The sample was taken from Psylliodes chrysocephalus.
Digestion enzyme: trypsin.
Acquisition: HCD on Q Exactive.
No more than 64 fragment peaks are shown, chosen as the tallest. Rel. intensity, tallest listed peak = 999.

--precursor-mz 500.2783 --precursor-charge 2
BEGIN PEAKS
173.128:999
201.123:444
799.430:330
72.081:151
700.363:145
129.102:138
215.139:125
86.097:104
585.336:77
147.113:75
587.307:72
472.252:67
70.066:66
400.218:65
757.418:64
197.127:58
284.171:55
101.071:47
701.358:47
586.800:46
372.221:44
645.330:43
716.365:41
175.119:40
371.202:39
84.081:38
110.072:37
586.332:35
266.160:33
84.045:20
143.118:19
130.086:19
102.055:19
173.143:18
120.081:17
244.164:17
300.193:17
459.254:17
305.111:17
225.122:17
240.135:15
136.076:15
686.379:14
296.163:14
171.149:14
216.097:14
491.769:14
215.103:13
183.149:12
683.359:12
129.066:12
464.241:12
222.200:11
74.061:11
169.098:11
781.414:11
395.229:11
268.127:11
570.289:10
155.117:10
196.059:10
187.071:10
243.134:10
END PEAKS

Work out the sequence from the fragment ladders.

Precursor m/z 500.2783 at 2+ works out to 998.542 Da neutral mass.

y fragments, read from the C-terminus, starting with one water and one proton (19.018):
y1 147.113: +128.095 = K
y2 284.171: +137.058 = H
y3 371.202: +87.031 = S
y4 472.252: +101.050 = T
y5 585.336: +113.084 = L/I
y6 700.363: +115.027 = D
y7 799.430: +99.067 = V
Going from the last y ion to the whole peptide (MH+): 200.12 = a gap, perhaps L/I + S, or T + V

b ladder, read from the N-terminal end, beginning with a proton (1.007):
b2 201.123: +200.116 = a gap, perhaps L/I + S, or T + V
b3 300.193: +99.070 = V

Result: [gap 200.116]VDLTSHK, incomplete where a mass is shown. Leu and Ile weigh the same, so both are written L.

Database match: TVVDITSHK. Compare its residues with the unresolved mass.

200.116 Da is TV, whose residues add up to 200.116.
Whole peptide: calculated 998.540 Da, measured 998.542.

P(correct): 99%
Annotated peaks: immonium V = 72.081, a1+ = 74.061, immonium K-NH3 = 84.081, immonium L/I = 86.097, immonium H = 110.072, y1-H2O+ = 129.102, y1-NH3+ = 130.086, y1+ = 147.113, a2+ = 173.128, internal-IT-H2O = 197.127, b2+ = 201.123, internal-VD = 215.103, internal-IT = 215.139, y2-H2O+ = 266.160, y2+ = 284.171, b3+ = 300.193, y3+ = 371.202, y7++ = 400.218, y4+ = 472.252, p-NH3++ = 491.769, y5+ = 585.336, y6+ = 700.363, y7-H2O+ = 781.414, y7+ = 799.430